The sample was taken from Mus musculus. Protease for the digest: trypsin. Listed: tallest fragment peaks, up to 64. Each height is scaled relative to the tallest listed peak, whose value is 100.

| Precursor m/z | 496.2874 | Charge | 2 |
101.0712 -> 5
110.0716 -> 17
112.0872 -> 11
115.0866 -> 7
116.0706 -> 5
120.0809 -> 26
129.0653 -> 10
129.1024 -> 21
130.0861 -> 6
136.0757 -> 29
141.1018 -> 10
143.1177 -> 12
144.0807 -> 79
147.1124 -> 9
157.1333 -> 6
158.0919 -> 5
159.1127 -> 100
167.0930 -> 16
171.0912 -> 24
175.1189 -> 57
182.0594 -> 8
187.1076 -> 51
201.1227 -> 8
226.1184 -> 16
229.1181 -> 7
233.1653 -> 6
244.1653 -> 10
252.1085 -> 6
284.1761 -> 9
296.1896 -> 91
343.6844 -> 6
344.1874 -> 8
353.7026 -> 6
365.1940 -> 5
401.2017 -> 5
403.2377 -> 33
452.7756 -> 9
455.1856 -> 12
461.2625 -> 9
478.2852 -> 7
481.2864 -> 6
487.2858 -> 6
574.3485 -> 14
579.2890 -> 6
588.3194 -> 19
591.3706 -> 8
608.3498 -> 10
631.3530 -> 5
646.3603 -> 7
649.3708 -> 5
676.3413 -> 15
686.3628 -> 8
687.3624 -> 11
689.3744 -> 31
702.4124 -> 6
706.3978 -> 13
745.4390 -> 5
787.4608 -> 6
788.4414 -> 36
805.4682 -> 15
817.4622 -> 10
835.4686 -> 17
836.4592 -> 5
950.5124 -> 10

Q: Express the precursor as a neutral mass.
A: Multiplying (m/z − 1.00728) by 2 gives a neutral mass of 990.560 Da.

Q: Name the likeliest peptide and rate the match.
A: SVVDLFRR
Confidence: high

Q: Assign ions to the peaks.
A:
- y1, 175.1189
- y3, 478.2852
- y4, 591.3706
- y4 2+, 296.1896
- y5, 706.3978
- y5 2+, 353.7026
- y6, 805.4682
- y6 2+, 403.2377
- y7 2+, 452.7756
- b2, 187.1076
- b4, 401.2017
- b7, 817.4622
- y1-NH3, 158.0919
- y3-NH3, 461.2625
- y4-NH3, 574.3485
- y5-NH3, 689.3744
- y6-H2O, 787.4608
- y6-NH3, 788.4414
- a2, 159.1127
- precursor-H2O 2+, 487.2858
- internal-DL-CO, 201.1227
- internal-DL, 229.1181
- Imm-R-NH3, 112.0872
- Imm-F, 120.0809

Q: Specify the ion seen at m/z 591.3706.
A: m/z 591.3706 is assigned as y4, that is, the last 4 residues (LFRR), charge 1+.

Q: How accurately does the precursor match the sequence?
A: The error is -0.8 ppm, given a calculated m/z of 496.2878.